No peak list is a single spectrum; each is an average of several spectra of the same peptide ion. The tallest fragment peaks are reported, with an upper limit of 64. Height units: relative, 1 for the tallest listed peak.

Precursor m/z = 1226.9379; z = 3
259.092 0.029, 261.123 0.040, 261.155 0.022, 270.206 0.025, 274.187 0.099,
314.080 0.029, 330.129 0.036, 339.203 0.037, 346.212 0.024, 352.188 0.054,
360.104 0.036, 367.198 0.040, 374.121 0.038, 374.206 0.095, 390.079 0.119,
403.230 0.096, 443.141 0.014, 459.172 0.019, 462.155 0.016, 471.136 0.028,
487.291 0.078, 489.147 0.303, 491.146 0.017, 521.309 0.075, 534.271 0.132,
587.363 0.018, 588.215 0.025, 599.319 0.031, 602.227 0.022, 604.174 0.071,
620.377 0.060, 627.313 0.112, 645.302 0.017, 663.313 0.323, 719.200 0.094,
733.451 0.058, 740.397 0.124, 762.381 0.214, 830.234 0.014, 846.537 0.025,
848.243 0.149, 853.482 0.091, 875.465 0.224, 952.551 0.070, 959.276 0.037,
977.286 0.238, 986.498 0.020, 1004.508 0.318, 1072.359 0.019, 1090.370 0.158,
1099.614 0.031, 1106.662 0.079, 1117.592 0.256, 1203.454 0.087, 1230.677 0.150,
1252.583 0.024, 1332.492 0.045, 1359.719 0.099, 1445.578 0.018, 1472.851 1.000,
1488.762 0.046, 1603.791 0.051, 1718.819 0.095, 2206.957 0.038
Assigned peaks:
274.187 → y2 +VR
403.230 → y3 +E
534.271 → y4 +M
663.313 → y5 +E
762.381 → y6 +V
875.465 → y7 +L
1004.508 → y8 +E
1117.592 → y9 +L
1230.677 → y10 +L
1359.719 → y11 +E
1488.762 → y12 +E
1603.791 → y13 +D
1718.819 → y14 +D
367.198 → b4
627.313 → b6 +PY
740.397 → b7 +I
853.482 → b8 +I
952.551 → b9 +V
1099.614 → b10 +F
645.302 → y5-18
986.498 → y8-18
2206.957 → y18-17
339.203 → a4
599.319 → a6
259.092 → EE internal
261.123 → PY internal
261.155 → FL internal
330.129 → VDD internal
360.104 → DDE internal
374.121 → DEE internal
374.206 → PYI internal
459.172 → VDDE internal
487.291 → PYII internal
489.147 → DDEE internal
Candidate peptides:
- Q(pyro)VGVPYIIVFLN(deam)KC(cam)DMVDDEELLELVEMEVR [99%]
Mods: cyclisation to pyroglutamate on Q1, deamidation on N12 and carbamidomethylation on C14
Elemental formula: C164H260N36O53S3
Monoisotopic mass: 3677.7919 Da
Bonds covered: 19 of 30

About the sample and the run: Taxonomy: Escherichia coli. The peptide ions were fragmented by HCD.